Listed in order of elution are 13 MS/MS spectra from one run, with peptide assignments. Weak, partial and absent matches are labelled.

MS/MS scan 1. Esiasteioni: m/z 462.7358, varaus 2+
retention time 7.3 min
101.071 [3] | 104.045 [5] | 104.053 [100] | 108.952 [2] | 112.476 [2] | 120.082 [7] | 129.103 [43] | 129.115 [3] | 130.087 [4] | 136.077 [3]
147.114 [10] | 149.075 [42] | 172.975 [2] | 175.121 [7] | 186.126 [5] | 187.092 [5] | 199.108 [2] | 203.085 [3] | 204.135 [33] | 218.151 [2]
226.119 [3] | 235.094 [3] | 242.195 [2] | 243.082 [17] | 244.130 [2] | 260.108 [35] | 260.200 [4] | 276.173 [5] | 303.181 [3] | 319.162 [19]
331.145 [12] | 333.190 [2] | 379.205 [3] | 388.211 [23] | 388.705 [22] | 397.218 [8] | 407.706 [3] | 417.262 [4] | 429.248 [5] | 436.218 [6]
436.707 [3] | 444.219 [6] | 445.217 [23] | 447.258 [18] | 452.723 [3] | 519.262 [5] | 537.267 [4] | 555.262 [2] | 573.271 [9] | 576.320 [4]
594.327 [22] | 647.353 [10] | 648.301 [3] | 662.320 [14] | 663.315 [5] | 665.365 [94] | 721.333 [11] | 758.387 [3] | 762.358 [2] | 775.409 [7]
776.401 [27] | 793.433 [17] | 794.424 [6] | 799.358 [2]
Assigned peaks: 101.071 (immonium Q) | 104.053 (immonium M) | 120.082 (immonium F) | 129.103 (y1-H2O) | 130.087 (y1-NH3) | 147.114 (y1) | 186.126 (y2-H2O) | 204.135 (y2) | 243.082 (b2-NH3) | 244.130 (internal KD) | 260.108 (b2) | 276.173 (internal FK) | 319.162 (y3) | 331.145 (b3) | 333.190 (y6^2) | 388.211 (y7-H2O^2) | 388.705 (y7-NH3^2) | 397.218 (y7^2) | 429.248 (y4-H2O) | 447.258 (y4) | 576.320 (y5-H2O) | 594.327 (y5) | 647.353 (y6-H2O) | 665.365 (y6) | 721.333 (b6) | 775.409 (y7-H2O) | 776.401 (y7-NH3)
First choice: MQAFKDGK (secure)

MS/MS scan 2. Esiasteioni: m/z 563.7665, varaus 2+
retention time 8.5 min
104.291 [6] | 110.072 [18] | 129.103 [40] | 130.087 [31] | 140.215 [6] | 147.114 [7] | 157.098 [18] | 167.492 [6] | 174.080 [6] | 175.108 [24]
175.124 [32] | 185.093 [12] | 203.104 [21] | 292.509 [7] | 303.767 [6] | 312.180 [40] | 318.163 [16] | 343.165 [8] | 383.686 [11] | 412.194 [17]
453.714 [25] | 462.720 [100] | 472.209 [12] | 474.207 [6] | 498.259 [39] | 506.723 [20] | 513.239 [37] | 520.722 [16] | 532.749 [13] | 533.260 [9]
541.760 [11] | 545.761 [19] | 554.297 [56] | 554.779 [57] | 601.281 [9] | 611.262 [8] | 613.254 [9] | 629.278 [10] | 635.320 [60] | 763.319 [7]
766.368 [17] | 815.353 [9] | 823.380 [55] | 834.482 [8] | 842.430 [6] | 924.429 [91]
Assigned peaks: 110.072 (immonium H) | 175.108 (a2) | 185.093 (b2-H2O) | 203.104 (b2) | 312.180 (y2) | 318.163 (y4^2) | 343.165 (b4-H2O) | 383.686 (y5^2) | 412.194 (y6^2) | 453.714 (y7-H2O^2) | 462.720 (y7^2) | 474.207 (b5-H2O) | 498.259 (y3) | 513.239 (y8^2) | 601.281 (a6) | 611.262 (b6-H2O) | 629.278 (b6) | 635.320 (y4) | 766.368 (y5) | 815.353 (b7) | 823.380 (y6) | 924.429 (y7)
First choice: TTTGMHWHR (secure)

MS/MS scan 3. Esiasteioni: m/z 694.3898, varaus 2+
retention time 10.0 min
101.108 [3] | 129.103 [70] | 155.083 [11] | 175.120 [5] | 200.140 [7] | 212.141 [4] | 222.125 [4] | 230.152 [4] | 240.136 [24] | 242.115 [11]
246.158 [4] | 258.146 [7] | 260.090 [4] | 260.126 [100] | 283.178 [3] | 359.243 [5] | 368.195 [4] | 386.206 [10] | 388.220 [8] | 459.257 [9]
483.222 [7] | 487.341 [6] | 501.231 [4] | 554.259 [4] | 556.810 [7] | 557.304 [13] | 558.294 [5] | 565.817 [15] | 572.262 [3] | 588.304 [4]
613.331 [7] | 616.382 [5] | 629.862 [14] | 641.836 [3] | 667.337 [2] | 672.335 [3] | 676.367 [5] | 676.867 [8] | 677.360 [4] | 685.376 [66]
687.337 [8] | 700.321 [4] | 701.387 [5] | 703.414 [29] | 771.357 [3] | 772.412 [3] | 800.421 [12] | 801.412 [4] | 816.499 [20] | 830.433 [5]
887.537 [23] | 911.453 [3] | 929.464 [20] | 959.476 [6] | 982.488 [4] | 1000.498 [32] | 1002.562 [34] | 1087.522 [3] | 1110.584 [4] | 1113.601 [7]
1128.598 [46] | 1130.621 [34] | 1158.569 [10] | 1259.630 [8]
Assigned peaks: 101.108 (immonium K) | 175.120 (y1) | 230.152 (a2) | 240.136 (b2-H2O) | 246.158 (y2) | 258.146 (b2) | 359.243 (y3) | 368.195 (b3-H2O) | 386.206 (b3) | 483.222 (b4-H2O) | 487.341 (y4) | 501.231 (b4) | 554.259 (b5-H2O) | 556.810 (y10-H2O^2) | 557.304 (y10-NH3^2) | 565.817 (y10^2) | 616.382 (y5) | 629.862 (y11^2) | 667.337 (b6-H2O) | 685.376 (precursor-H2O^2) | 703.414 (y6) | 816.499 (y7) | 887.537 (y8) | 1002.562 (y9) | 1113.601 (y10-NH3) | 1130.621 (y10)
First choice: EKQDALSEKLAR (probable)
Further peaks fit a co-eluting peptide: KTAQEELEAKPGS, 2+, precursor 694.36. Ions: 260.126 (y3) | 388.220 (y4) | 459.257 (y5) | 558.294 (b5) | 588.304 (y6) | 687.337 (b6) | 701.387 (y7) | 800.421 (b7) | 830.433 (y8) | 929.464 (b8) | 959.476 (y9) | 1000.498 (b9) | 1128.598 (b10) | 1158.569 (y11)

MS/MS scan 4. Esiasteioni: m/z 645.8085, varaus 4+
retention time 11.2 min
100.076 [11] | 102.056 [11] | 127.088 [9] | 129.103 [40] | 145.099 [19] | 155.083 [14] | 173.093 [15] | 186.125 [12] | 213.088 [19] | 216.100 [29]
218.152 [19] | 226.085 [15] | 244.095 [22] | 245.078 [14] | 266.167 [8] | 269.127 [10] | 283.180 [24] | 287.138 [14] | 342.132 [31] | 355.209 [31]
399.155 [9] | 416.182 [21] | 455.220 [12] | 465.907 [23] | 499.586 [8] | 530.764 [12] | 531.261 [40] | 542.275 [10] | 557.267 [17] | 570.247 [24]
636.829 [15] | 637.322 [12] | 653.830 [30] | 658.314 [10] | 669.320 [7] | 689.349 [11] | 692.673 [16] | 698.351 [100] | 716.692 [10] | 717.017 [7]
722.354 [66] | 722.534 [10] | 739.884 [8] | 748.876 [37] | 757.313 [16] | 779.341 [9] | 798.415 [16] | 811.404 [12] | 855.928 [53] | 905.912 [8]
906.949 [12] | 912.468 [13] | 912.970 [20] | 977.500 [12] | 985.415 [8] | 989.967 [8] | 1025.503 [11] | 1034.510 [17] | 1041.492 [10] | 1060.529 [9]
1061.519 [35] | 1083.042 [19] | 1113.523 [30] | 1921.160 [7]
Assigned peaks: 102.056 (immonium E) | 145.099 (a2) | 155.083 (b2-H2O) | 173.093 (b2) | 186.125 (internal GK) | 213.088 (internal PD) | 216.100 (internal TN) | 218.152 (y2) | 226.085 (internal NE-H2O) | 244.095 (internal NE) | 245.078 (internal DE) | 269.127 (b3-H2O) | 283.180 (internal PGK) | 287.138 (b3) | 342.132 (internal EPD) | 355.209 (y3) | 399.155 (b4-NH3) | 416.182 (b4) | 455.220 (internal PDEI) | 465.907 (y13^3) | 499.586 (y14^3) | 557.267 (y10^2) | 570.247 (internal PDEID) | 658.314 (y6) | 669.320 (internal PDEIDV) | 689.349 (y13-H2O^2) | 698.351 (y13^2) | 722.354 (y20^3) | 739.884 (y14-H2O^2) | 748.876 (y14^2) | 757.313 (b7) | 798.415 (y15^2) | 855.928 (y16^2) | 912.468 (y17^2) | 912.970 (y17^2 iso1) | 985.415 (b9) | 1025.503 (y19-H2O^2) | 1034.510 (y19^2) | 1083.042 (y20^2) | 1113.523 (y10)
First choice: ATNEPDEIDVTPGKPKDDSTDHKA (secure)

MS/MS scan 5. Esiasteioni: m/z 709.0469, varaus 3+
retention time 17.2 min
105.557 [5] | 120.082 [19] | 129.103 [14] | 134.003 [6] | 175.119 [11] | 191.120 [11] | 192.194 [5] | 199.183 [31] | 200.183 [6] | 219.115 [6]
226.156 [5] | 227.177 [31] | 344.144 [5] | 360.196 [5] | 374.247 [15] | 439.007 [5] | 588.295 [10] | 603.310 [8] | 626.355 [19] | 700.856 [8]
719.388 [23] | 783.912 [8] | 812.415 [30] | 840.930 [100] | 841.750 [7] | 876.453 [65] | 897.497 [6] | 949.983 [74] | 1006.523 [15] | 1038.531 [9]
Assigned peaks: 120.082 (immonium F) | 175.119 (y1) | 191.120 (internal FA-CO) | 199.183 (a2) | 200.183 (a2 iso1) | 219.115 (internal FA) | 226.156 (internal KP) | 227.177 (b2) | 374.247 (b3) | 626.355 (y11^2) | 719.388 (y13^2) | 783.912 (y14^2) | 812.415 (y15^2) | 840.930 (y16^2) | 876.453 (y17^2) | 949.983 (y18^2) | 1006.523 (y19^2)
First choice: ILFAGGEGEPQNVAGRKPER (probable)

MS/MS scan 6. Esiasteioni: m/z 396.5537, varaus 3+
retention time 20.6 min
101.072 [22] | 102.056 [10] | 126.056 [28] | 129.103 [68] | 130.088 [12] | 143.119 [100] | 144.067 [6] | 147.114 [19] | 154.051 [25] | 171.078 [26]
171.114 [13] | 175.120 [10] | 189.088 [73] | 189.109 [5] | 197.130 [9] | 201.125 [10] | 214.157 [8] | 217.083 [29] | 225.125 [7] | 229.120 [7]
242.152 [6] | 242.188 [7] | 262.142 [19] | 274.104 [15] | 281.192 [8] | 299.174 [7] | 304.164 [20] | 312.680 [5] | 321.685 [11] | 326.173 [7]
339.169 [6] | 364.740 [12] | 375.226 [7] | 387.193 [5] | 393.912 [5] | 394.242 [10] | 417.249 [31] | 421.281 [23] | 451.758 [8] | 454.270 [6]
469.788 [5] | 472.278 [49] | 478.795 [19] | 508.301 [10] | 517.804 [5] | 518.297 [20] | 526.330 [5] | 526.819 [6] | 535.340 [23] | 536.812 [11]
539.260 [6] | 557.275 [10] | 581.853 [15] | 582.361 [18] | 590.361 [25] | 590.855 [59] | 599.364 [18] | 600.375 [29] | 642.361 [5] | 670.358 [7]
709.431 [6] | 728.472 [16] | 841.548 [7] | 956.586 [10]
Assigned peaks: 102.056 (immonium E) | 175.120 (y1) | 304.164 (y2) | 417.249 (y3) | 451.758 (y7^2) | 508.301 (y8^2) | 518.297 (y4) | 536.812 (y9^2) | 539.260 (b5-H2O) | 557.275 (b5) | 642.361 (a6) | 670.358 (b6)
First choice: DGIRDLTIER (probable)
Further peaks fit a co-eluting peptide: SEGLQLDLKKPLDK, 4+, precursor 396.73. Ions: 147.114 (y1) | 217.083 (b2) | 262.142 (y2) | 274.104 (b3) | 375.226 (y3) | 387.193 (b4) | 472.278 (y4) | 600.375 (y5) | 728.472 (y6) | 956.586 (y8)

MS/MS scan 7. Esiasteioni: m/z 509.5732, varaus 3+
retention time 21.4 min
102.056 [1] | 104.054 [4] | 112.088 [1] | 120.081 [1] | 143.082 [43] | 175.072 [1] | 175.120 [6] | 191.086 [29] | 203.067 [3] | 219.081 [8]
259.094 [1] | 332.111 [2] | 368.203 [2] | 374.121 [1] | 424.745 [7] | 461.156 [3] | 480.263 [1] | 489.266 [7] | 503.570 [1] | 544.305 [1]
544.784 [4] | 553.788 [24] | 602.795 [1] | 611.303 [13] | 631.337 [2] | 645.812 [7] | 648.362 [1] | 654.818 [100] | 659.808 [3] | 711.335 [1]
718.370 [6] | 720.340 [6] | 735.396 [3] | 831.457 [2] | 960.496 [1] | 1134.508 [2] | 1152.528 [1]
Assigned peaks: 102.056 (immonium E) | 104.054 (immonium M) | 112.088 (immonium R-NH3) | 175.072 (internal SS) | 175.120 (y1) | 191.086 (a2) | 203.067 (internal SD) | 219.081 (b2) | 259.094 (internal EE) | 332.111 (internal SDE) | 368.203 (y6^2) | 374.121 (internal DEE) | 424.745 (y7^2) | 461.156 (internal SDEE) | 480.263 (y8-H2O^2) | 489.266 (y8^2) | 503.570 (precursor-H2O^3) | 544.305 (y4-NH3) | 544.784 (y9-H2O^2) | 553.788 (y9^2) | 611.303 (y10^2) | 631.337 (y5-NH3) | 645.812 (y11-H2O^2) | 648.362 (y5) | 654.818 (y11^2) | 711.335 (y12-H2O^2) | 718.370 (y6-NH3) | 720.340 (y12^2) | 735.396 (y6) | 831.457 (y7-NH3) | 960.496 (y8-NH3)
First choice: SMSDEEISSMVRR (secure)

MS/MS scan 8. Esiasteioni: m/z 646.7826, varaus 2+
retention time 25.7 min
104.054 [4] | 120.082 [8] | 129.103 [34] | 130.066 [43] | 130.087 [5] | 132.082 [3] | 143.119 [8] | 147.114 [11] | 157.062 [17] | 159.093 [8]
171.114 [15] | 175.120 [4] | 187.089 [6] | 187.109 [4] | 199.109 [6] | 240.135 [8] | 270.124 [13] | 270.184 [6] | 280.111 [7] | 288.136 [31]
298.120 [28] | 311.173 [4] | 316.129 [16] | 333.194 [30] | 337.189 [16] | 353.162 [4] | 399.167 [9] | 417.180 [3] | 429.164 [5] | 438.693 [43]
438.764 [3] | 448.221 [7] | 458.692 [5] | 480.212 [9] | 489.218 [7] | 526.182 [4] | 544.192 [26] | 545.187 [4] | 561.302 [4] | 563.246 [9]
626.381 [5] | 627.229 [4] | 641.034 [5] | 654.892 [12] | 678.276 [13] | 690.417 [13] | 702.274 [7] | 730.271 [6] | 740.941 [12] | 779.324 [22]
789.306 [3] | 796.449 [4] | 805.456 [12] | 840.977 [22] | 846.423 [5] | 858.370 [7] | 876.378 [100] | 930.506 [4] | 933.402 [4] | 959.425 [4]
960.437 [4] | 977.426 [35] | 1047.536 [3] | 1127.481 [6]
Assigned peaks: 129.103 (y1-H2O) | 130.087 (y1-NH3) | 147.114 (y1) | 159.093 (immonium W) | 171.114 (internal TP-CO) | 199.109 (internal TP) | 288.136 (a2) | 298.120 (b2-H2O) | 316.129 (b2) | 333.194 (y2) | 399.167 (b3-H2O) | 417.180 (b3) | 429.164 (internal PTDD) | 438.693 (y7^2) | 448.221 (y3) | 480.212 (y8-H2O^2) | 489.218 (y8^2) | 544.192 (internal PTDDD) | 563.246 (y4) | 678.276 (y5) | 730.271 (internal PTDDDW) | 779.324 (y6) | 858.370 (y7-H2O) | 876.378 (y7) | 959.425 (y8-H2O) | 977.426 (y8)
First choice: EWTPTDDDWK (secure)

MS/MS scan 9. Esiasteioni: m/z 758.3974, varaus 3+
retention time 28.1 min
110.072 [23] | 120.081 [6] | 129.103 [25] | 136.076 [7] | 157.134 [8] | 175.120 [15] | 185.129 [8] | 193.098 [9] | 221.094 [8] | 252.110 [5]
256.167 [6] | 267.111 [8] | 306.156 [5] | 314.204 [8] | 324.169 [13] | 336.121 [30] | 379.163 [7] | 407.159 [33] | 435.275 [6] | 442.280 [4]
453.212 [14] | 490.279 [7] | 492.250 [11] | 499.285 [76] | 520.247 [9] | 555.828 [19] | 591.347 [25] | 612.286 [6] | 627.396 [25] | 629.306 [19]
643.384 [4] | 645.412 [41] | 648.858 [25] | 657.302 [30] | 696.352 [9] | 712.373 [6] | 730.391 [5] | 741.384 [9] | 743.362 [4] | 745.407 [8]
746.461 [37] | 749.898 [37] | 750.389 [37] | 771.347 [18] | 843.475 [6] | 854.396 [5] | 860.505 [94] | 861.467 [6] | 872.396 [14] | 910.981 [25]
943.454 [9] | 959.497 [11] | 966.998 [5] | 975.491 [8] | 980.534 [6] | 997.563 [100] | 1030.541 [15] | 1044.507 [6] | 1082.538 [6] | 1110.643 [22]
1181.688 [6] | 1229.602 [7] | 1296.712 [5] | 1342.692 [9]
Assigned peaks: 110.072 (immonium H) | 136.076 (immonium Y) | 175.120 (y1) | 306.156 (b3-H2O) | 324.169 (b3) | 442.280 (y4) | 453.212 (b4) | 696.352 (y19^3) | 745.407 (y7) | 910.981 (y17^2) | 959.497 (y9) | 975.491 (y18^2) | 1030.541 (y10)
First choice: SVHEPMYTGLKAVDAMTPIGR (probable)
Further peaks fit a co-eluting peptide: GYDALHNTPLFIR, 2+, precursor 758.90. Ions: 221.094 (b2) | 336.121 (b3) | 407.159 (b4) | 435.275 (y3) | 520.247 (b5) | 645.412 (y5) | 657.302 (b6) | 746.461 (y6) | 771.347 (b7) | 860.505 (y7) | 872.396 (b8) | 997.563 (y8) | 1082.538 (b10) | 1110.643 (y9) | 1181.688 (y10) | 1229.602 (b11) | 1296.712 (y11) | 1342.692 (b12)

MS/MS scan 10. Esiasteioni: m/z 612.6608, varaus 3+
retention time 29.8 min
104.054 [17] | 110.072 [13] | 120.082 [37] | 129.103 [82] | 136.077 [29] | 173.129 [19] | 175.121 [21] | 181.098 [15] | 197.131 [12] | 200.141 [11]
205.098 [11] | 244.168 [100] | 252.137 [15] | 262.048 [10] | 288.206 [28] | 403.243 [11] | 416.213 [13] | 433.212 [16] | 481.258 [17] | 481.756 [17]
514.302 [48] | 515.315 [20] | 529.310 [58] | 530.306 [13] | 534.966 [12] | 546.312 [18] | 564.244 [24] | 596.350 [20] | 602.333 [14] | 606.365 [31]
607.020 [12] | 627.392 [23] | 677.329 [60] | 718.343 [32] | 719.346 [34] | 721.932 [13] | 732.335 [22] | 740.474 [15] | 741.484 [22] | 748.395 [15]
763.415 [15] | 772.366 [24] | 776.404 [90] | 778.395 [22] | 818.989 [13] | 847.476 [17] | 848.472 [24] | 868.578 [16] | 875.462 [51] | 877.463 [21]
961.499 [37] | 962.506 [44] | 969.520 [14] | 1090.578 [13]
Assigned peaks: 129.103 (y1-H2O) | 136.077 (immonium Y) | 244.168 (y2) | 416.213 (y4) | 433.212 (internal PTAY) | 481.258 (y9^2) | 481.756 (y9^2 iso1) | 564.244 (b4) | 677.329 (b5) | 776.404 (b6) | 847.476 (a7) | 875.462 (b7) | 961.499 (y9) | 962.506 (y9 iso1)
First choice: ERYDLVVPTAYLGDPK (probable)

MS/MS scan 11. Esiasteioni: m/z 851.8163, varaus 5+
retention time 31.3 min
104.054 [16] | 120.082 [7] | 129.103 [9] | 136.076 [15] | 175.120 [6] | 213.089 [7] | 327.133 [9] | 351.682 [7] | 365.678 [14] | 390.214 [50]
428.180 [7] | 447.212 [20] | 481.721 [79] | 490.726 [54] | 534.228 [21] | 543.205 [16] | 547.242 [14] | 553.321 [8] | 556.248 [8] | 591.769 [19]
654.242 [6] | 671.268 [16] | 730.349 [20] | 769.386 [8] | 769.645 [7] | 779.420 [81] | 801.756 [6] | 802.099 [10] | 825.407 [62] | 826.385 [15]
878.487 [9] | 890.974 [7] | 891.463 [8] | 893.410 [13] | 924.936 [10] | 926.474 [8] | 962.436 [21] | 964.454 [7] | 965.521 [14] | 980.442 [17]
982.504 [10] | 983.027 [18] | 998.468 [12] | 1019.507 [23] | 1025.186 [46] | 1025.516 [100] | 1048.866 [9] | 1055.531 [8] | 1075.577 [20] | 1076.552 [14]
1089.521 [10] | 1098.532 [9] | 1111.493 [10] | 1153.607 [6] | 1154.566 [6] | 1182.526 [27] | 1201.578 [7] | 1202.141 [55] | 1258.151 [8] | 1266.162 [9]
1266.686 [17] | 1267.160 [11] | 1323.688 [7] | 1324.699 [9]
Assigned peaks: 104.054 (immonium M) | 120.082 (immonium F) | 136.076 (immonium Y) | 175.120 (y1) | 213.089 (internal PD) | 327.133 (internal PDN) | 365.678 (b6^2) | 390.214 (y6^2) | 428.180 (internal PDNT) | 447.212 (b7^2) | 481.721 (b8-H2O^2) | 490.726 (b8^2) | 534.228 (b4) | 543.205 (internal PDNTD) | 547.242 (b9-H2O^2) | 553.321 (y4) | 556.248 (b9^2) | 591.769 (b10^2) | 671.268 (internal PDNTDQ) | 730.349 (b6) | 779.420 (y6) | 801.756 (y20^3) | 878.487 (y7) | 893.410 (b7) | 962.436 (b8-H2O) | 965.521 (y8) | 980.442 (b8) | 982.504 (y16^2) | 1025.186 (y26^3) | 1025.516 (y26^3 iso1) | 1048.866 (y27^3) | 1075.577 (y17^2) | 1111.493 (b9) | 1153.607 (y19^2) | 1182.526 (b10) | 1202.141 (y20^2) | 1266.162 (y21^2) | 1323.688 (y22^2)
First choice: HHQMPVYSMAPDNTDQPGVWQERPVEFLSVPEQLHR (probable)

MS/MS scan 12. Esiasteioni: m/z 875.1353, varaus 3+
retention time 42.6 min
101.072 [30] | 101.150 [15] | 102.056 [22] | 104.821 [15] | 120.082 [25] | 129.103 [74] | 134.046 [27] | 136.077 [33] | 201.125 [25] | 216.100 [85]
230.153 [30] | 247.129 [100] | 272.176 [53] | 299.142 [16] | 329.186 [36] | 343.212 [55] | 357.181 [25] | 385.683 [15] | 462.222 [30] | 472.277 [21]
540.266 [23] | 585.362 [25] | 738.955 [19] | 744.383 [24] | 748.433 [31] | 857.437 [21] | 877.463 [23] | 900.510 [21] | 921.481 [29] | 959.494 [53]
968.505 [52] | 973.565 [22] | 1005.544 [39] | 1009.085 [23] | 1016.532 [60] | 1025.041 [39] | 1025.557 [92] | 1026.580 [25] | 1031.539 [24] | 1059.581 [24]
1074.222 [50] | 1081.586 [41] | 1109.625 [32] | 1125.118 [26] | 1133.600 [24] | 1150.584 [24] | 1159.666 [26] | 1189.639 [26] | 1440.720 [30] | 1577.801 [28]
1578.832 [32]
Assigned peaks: 101.072 (immonium Q) | 102.056 (immonium E) | 134.046 (y1) | 136.077 (immonium Y) | 216.100 (internal AGS) | 230.153 (b2) | 247.129 (y2) | 329.186 (internal LSQ) | 357.181 (y3-H2O) | 462.222 (y4) | 472.277 (internal IKET) | 748.433 (b6) | 877.463 (b7) | 959.494 (b18-H2O^2) | 968.505 (b18^2) | 1005.544 (b9) | 1016.532 (b19-NH3^2) | 1025.041 (b19^2) | 1081.586 (b20^2) | 1125.118 (b21^2) | 1159.666 (y10) | 1577.801 (b15)
First choice: TKYIELEGAGSIDSIKETLLSQLD (secure)

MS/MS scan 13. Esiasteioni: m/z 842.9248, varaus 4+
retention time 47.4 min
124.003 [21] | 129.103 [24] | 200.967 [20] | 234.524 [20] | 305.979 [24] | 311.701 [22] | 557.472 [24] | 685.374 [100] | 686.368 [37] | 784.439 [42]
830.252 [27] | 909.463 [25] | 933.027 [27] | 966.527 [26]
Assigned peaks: 685.374 (y6) | 784.439 (y7) | 909.463 (b16^2)
First choice: QANYVREKLDDAVAMIIYDNMMVPGINER (uncertain)

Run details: Sample details: material: cells; genotype: wild type; treatment: electron donor: ethanol; dose: 20 mM; medium: sulfate basal medium with cobalt and vitamin B12; time: mid-exponential phase. The peptides come from proteins digested with trypsin. MS instrument: Orbitrap Exploris 480 | fragmentation: HCD.